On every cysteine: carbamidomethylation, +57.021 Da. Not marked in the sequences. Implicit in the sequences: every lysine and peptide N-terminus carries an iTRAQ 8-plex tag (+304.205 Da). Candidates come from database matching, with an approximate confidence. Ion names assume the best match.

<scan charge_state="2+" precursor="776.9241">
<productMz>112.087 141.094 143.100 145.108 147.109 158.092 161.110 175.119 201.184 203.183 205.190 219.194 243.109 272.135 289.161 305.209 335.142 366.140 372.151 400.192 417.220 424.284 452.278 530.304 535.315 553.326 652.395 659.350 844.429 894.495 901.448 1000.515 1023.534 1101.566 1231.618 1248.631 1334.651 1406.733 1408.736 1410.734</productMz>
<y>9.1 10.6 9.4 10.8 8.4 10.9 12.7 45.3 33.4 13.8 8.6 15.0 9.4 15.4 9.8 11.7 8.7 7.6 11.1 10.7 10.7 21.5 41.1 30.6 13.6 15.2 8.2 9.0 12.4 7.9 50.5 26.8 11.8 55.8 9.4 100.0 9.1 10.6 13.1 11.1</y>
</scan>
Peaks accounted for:
y1: 175.12
y2: 289.16
y3: 417.22
y4: 530.30
y5: 659.35
y7: 844.43
y8: 901.45
y9: 1000.52
y10: 1101.57
b1: 452.28
b2: 553.33
b3: 652.40
b6: 894.50
b7: 1023.53
y1-NH3: 158.09
y2-NH3: 272.14
y3-NH3: 400.19
b2-H2O: 535.32
a1: 424.28
int QN: 243.11
int GGQE: 372.15
imm(R-NH3): 112.09
Peptide call: FTVGGQELQNR
Probability correct: 0.99
Molecular formula: C60[13C]7H109N20[15N]O21 | Theoretical neutral mass: 1551.8312 Da | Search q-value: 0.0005 | Protein: Uncharacterized protein (PTTT1_LOCUS12409, A0A8J9SHY1) | Position in protein: 10-20 | Species: Phaeodactylum tricornutum | Neutral mass: 1551.834 Da

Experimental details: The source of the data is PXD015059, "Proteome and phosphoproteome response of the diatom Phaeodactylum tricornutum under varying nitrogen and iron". The origin of the sample is Phaeodactylum tricornutum. Digestion protease: trypsin. Recorded on LTQ Orbitrap Velos.